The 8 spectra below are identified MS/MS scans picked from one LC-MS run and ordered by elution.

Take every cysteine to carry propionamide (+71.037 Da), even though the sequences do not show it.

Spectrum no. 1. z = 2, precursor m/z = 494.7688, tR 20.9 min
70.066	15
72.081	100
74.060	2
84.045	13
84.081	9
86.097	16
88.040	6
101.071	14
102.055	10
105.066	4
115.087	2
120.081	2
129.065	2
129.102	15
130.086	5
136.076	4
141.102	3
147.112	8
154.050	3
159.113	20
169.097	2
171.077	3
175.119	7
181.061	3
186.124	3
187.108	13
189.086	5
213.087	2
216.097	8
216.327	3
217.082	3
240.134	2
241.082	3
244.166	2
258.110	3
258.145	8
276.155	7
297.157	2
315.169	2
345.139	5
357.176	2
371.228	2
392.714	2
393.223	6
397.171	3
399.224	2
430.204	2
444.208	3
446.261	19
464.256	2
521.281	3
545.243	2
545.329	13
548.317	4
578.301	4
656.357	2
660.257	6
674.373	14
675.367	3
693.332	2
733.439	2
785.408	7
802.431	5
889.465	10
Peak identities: {"immonium V": 72.081, "a_2": 159.113, "y_4": 446.261, "immonium L/I": 86.097, "y_1-H2O": 129.102, "immonium Q": 101.071, "y_6": 674.373, "immonium E-H2O": 84.045, "b_2": 187.108, "y_5": 545.329, "immonium E": 102.055, "y_8": 889.465, "immonium K-NH3": 84.081, "y_1": 147.112, "y_2-H2O": 258.145, "internal SQ": 216.097, "y_2": 276.155, "y_7-NH3": 785.408, "y_7": 802.431, "internal SQE": 345.139, "y_1-NH3": 130.086, "internal QE": 258.110, "b_4": 444.208, "b_2-H2O": 169.097, "y_6-H2O": 656.357, "internal EVGI": 399.224, "b_3-H2O": 297.157, "b_3": 315.169, "y_3-H2O": 371.228, "internal QEV": 357.176, "y_7-H2O++": 392.714}
Peptide: VSQEVGIEK
How sure: 0.99
Lower-ranked matches: nothing close
Monoisotopic mass: 987.5237 Da
Mass error: -0.6 ppm
Share of listed intensity explained: 74%

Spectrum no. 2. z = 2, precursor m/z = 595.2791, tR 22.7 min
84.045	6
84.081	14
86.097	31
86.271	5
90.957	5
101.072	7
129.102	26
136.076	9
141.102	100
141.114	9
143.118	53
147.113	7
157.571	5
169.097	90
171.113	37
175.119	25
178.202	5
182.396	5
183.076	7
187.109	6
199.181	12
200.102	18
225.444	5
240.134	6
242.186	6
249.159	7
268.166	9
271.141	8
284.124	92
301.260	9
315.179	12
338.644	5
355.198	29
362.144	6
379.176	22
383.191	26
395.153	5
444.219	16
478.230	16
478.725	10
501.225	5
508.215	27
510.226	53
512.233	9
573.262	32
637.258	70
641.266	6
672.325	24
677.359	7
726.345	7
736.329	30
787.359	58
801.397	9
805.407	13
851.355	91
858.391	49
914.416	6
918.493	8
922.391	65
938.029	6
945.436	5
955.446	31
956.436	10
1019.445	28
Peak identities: {"internal PAD": 284.124, "y_7": 851.355, "y_5": 637.258, "y_8": 922.391, "y_7-CH4SO": 787.359, "y_9++": 510.226, "a_2": 143.118, "y_8-CH4SO": 858.391, "b_2": 171.113, "y_5-CH4SO": 573.262, "y_9-CH4SO": 955.446, "y_6": 736.329, "y_9": 1019.445, "y_4": 508.215, "internal PADV": 383.191, "y_1": 175.119, "y_3": 379.176, "y_4-CH4SO": 444.219, "y_9-CH4SO++": 478.230, "y_3-CH4SO": 315.179, "b_3": 268.166, "internal PADVE": 512.233, "immonium E-H2O": 84.045, "internal APA": 240.134, "y_9-H2O++": 501.225}
Peptide: VAPADVEEGM[Oxidation]R
How sure: 0.99
Lower-ranked matches: nothing close
Monoisotopic mass: 1188.5445 Da
Mass error: -0.7 ppm
Share of listed intensity explained: 61%
Protein match: AAA+ ATPase domain-containing protein (PANT1444_LOCUS8065, A0A7S0EFJ1)
Residues: 125-135

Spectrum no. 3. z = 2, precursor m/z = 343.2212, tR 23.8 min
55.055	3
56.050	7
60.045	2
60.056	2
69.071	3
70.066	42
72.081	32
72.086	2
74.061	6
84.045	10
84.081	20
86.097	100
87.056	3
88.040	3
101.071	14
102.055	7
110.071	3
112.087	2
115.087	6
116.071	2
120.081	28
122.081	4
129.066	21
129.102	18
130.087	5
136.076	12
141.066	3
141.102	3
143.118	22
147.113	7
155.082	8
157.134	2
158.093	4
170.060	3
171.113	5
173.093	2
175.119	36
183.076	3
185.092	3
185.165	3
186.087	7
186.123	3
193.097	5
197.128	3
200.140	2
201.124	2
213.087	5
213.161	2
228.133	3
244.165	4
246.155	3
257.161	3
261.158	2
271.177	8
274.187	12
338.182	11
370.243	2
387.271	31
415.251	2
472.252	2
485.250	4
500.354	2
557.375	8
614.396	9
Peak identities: {"immonium L/I": 86.097, "y_1": 175.119, "immonium V": 72.081, "y_3": 387.271, "internal GI-CO": 143.118, "b_2": 129.066, "a_2": 101.071, "y_2": 274.187, "y_6": 614.396, "y_5": 557.375, "b_3": 186.087, "internal GI": 171.113, "a_3": 158.093, "internal GGI": 228.133, "y_2-NH3": 257.161, "internal IV-CO": 185.165, "y_3-NH3": 370.243, "immonium R-NH3": 112.087, "y_4": 500.354, "internal IV": 213.161}
Peptide: AGGIIVR
How sure: 0.99
Lower-ranked matches: nothing close
Monoisotopic mass: 684.4283 Da
Mass error: -0.6 ppm
Share of listed intensity explained: 53%
Protein match: Large ribosomal subunit protein bL27c (rpl27, G9FIE0)
Residues: 33-39

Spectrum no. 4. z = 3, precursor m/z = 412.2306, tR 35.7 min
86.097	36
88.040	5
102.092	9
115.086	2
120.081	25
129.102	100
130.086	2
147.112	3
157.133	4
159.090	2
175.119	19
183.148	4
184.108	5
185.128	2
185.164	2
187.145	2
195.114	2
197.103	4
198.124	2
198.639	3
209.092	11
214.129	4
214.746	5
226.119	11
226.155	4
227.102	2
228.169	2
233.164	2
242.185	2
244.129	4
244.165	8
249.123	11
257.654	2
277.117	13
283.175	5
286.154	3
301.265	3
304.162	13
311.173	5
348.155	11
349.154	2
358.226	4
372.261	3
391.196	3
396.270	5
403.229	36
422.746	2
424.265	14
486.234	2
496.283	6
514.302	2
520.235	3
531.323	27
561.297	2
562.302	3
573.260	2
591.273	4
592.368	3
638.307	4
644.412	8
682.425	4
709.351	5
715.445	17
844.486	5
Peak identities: {"immonium L/I": 86.097, "y_3": 403.229, "y_4": 531.323, "immonium F": 120.081, "y_1": 175.119, "y_6": 715.445, "internal FE": 277.117, "y_2": 304.162, "internal FEA": 348.155, "b_2-H2O": 226.119, "internal FE-CO": 249.123, "y_5": 644.412, "y_8++": 496.283, "a_1": 88.040, "y_7": 844.486, "internal AL-CO": 157.133, "y_6++": 358.226, "b_2": 244.129, "b_5": 591.273, "y_2-H2O": 286.154, "b_4": 520.235, "b_3": 391.196, "y_4-NH3": 514.302, "y_7++": 422.746, "b_2-NH3": 227.102, "internal LK": 242.185, "y_4-NH3++": 257.654, "internal KV": 228.169, "b_5-H2O": 573.260, "internal AL": 185.128}
Peptide: DKFEALKVER
How sure: 0.98
Lower-ranked matches: nothing close
Monoisotopic mass: 1233.6717 Da
Mass error: -1.4 ppm
Share of listed intensity explained: 55%
Protein match: Polyadenylate-binding protein (PANT1444_LOCUS11531, A0A7S0ETD6)
Residues: 222-231

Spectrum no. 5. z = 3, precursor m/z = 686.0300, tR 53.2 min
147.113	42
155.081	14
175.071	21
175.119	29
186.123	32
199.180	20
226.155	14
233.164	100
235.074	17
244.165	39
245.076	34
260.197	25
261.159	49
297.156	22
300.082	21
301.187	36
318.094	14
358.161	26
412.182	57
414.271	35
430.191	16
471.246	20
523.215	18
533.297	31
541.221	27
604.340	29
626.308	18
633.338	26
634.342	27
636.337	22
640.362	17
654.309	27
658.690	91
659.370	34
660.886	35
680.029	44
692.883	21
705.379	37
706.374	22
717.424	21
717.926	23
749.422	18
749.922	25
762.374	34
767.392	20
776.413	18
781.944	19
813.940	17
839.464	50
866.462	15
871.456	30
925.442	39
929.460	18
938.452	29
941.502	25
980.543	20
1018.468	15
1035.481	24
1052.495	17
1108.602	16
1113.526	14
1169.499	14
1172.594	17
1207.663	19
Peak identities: {"y_15-CH4SO++": 839.464, "prec-H2O+++": 680.029, "y_1": 147.113, "y_2": 244.165, "y_3": 301.187, "y_4": 414.271, "y_15++": 871.456, "y_11-CH4SO++": 604.340, "y_11++": 636.337, "b_3-H2O": 297.156, "y_9-CH4SO": 980.543, "b_7-H2O": 767.392, "y_10": 1172.594, "y_6": 640.362, "y_10-CH4SO": 1108.602, "b_8-H2O": 866.462, "y_2-H2O": 226.155}
Peptide: EGKEEIVVQTM[Oxidation]RPELGPK
How sure: 0.85
Lower-ranked matches: nothing close
Monoisotopic mass: 2055.0670 Da
Mass error: +0.5 ppm
Share of listed intensity explained: 27%
Protein match: Transglutaminase-like domain-containing protein (PANT1444_LOCUS22086, A0A7S0NGR1)
Residues: 228-245

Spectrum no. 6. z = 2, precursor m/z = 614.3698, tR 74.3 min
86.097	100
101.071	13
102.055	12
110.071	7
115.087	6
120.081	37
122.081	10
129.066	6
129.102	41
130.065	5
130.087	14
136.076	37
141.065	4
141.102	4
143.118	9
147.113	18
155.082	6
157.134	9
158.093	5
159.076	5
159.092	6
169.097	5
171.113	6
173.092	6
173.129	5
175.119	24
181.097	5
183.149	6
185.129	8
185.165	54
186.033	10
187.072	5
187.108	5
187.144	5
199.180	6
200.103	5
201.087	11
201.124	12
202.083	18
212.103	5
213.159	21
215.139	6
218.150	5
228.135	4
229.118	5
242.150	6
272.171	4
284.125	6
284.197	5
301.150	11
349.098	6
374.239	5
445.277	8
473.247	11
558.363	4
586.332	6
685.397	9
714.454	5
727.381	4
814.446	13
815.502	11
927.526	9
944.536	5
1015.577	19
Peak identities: {"immonium L/I": 86.097, "a_2": 185.165, "y_1-H2O": 129.102, "b_2": 213.159, "y_10": 1015.577, "y_1": 147.113, "y_1-NH3": 130.087, "immonium E": 102.055, "y_8": 815.502, "y_4": 445.277, "internal GIA": 242.150, "b_3": 284.197, "y_9": 944.536, "y_7": 714.454, "y_3": 374.239, "y_5": 558.363}
Peptide: VIAETVGIANLK
How sure: 0.99
Lower-ranked matches: nothing close
Monoisotopic mass: 1226.7234 Da
Mass error: +1.3 ppm
Share of listed intensity explained: 45%
Protein match: TATA box binding protein associated factor (TAF) histone-like fold domain-containing protein (PANT1444_LOCUS13408, A0A7S0HMF2)
Residues: 19-30

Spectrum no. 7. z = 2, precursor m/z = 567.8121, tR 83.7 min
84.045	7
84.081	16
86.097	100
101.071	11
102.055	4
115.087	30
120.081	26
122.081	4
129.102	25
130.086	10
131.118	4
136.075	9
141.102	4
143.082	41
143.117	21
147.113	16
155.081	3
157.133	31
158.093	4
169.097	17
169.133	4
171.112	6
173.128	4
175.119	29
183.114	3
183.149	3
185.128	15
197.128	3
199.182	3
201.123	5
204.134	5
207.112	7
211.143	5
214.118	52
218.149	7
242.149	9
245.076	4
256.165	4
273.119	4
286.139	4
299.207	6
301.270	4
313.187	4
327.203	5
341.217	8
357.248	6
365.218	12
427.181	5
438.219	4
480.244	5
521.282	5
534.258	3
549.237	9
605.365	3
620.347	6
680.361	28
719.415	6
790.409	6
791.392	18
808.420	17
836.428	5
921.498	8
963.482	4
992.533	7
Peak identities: {"immonium L/I": 86.097, "b_3": 214.118, "b_2": 143.082, "internal AL-CO": 157.133, "a_2": 115.087, "y_6": 680.361, "immonium F": 120.081, "y_1-H2O": 129.102, "y_7-NH3": 791.392, "y_7": 808.420, "immonium K-NH3": 84.081, "y_1": 147.113, "internal AL": 185.128, "y_3": 365.218, "immonium Q": 101.071, "y_1-NH3": 130.086, "internal LQ": 242.149, "y_8": 921.498, "immonium Q-NH3": 84.045, "y_9": 992.533, "y_2": 218.149, "a_4": 299.207, "y_7-H2O": 790.409, "y_4": 480.244, "y_2-NH3": 201.123, "b_4": 327.203, "internal ALQ": 313.187, "internal AAL": 256.165}
Peptide: AAALQLSDFAK
How sure: 0.99
Lower-ranked matches: nothing close
Monoisotopic mass: 1133.6081 Da
Mass error: +1.4 ppm
Share of listed intensity explained: 70%
Protein match: Phosphatase PP2A regulatory subunit A/Splicing factor 3B subunit 1-like HEAT repeat domain-containing protein (PANT1444_LOCUS19572, A0A7S0I228)
Residues: 206-216

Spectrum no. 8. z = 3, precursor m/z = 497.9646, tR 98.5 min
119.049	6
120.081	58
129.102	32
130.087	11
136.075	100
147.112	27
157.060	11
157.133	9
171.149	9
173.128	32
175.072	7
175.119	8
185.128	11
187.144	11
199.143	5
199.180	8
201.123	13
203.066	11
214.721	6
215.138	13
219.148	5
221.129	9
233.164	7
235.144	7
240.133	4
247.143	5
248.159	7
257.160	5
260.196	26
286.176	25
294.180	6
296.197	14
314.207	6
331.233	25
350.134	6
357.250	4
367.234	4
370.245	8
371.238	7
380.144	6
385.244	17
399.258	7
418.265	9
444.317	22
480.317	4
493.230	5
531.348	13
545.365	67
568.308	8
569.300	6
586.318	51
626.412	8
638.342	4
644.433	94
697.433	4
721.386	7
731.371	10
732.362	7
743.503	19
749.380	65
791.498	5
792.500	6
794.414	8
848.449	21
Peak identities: {"immonium Y": 136.075, "y_6": 644.433, "y_5": 545.365, "b_6": 749.380, "b_2-H2O++": 120.081, "b_5": 586.318, "y_1-H2O": 129.102, "internal IS-CO": 173.128, "y_1": 147.112, "y_2": 260.196, "internal TLA": 286.176, "y_3": 331.233, "y_4": 444.317, "b_7": 848.449, "y_7": 743.503, "internal VTLA": 385.244, "internal IS": 201.123, "internal TL": 215.138, "y_1-NH3": 130.087, "internal TL-CO": 187.144, "internal LA": 185.128, "b_6-H2O": 731.371, "internal LA-CO": 157.133, "internal VV-CO": 171.149, "b_5-H2O": 568.308, "b_3": 370.245, "b_6-NH3": 732.362, "a_6": 721.386, "internal TLAL": 399.258, "y_3-NH3": 314.207, "internal SEY": 380.144, "b_2": 257.160, "internal VV": 199.143, "internal ISEY": 493.230, "b_2-NH3": 240.133}
Peptide: KQISEYVVTLALK
How sure: 0.99
Lower-ranked matches: nothing close
Monoisotopic mass: 1490.8708 Da
Mass error: +0.8 ppm
Share of listed intensity explained: 80%

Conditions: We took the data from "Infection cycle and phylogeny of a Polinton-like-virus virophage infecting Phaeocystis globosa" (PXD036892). The study isolates and characterises a virophage (PgVV-14T) that co-infects the alga Phaeocystis globosa together with the giant virus PgV-14T. Proteomics was done on purified viral particles, a virophage-only lysate, and infected versus control cells at early, middle and late infection (4, 6 and 8 h). Viral lysates: SDS lysis, SDS-PAGE and in-gel trypsin digestion, 60 min gradient. Cells: SDS lysis, bead beating and sonication, S-Trap in-solution trypsin digestion, 120 min gradient. Nano-LC-MS/MS on Q Exactive Plus or HF, positive mode, data-dependent HCD. Experimental condition: method: Q Exactive HF. Enzyme used for proteolysis: trypsin. MS2 fragmentation method: HCD.